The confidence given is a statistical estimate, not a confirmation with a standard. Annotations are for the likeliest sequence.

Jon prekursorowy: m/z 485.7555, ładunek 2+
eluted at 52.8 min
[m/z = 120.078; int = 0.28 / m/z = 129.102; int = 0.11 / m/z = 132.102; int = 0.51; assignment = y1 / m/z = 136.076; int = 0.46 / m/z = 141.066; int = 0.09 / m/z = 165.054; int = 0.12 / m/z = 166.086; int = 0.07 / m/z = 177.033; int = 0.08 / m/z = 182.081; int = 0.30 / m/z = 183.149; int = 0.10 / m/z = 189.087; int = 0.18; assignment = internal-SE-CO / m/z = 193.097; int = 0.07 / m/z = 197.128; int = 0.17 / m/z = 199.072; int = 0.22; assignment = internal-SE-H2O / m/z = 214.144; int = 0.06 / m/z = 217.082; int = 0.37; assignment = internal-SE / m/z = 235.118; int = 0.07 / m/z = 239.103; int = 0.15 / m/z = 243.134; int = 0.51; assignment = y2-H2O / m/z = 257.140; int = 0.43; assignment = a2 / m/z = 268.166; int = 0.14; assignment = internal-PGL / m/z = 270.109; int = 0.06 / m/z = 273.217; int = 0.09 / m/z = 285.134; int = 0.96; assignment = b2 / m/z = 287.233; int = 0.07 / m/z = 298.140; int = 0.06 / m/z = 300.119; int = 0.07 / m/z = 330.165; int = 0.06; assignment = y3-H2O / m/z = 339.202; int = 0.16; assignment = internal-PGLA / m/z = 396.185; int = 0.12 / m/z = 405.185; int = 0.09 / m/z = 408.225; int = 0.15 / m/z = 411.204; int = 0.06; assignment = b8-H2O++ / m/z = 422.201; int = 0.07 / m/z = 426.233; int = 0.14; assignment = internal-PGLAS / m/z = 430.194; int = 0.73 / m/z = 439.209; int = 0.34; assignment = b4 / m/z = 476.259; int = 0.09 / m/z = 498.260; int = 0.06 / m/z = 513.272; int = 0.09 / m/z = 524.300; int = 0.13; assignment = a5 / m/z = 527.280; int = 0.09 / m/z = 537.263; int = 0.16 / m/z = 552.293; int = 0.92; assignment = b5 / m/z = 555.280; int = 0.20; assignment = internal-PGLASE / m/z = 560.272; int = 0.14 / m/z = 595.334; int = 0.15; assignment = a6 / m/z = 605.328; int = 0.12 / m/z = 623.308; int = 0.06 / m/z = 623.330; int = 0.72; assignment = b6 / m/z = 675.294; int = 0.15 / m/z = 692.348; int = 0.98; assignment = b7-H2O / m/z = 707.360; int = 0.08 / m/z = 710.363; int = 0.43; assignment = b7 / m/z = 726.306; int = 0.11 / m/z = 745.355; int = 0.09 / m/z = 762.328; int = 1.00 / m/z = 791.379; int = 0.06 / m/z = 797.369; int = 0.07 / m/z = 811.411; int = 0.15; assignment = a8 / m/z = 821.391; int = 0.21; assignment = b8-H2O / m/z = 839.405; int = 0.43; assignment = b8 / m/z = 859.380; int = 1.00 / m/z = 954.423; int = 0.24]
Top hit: HFPGLASEL [near certain]
Formula: C45H67N11O13 | Theoretical neutral mass: 969.4920 Da | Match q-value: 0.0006 | From protein: Up-regulator of cell proliferation (URGCP, Q8TCY9) | Location: 645-653 | Organism: Homo sapiens

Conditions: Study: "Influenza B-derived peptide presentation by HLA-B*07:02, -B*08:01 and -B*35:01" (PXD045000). Source organism: Homo sapiens. Experimental condition: strain: C1R.B*35:01; material: B-lymphoblastoid cells; genotype: transfected with HLA-B*35:01; treatment: uninfected; extract: HLA class I peptides immunopurified with W6/32 antibody; fraction: pool 5. Prep note: protease digestion skipped. The mass spectrometer was Q Exactive.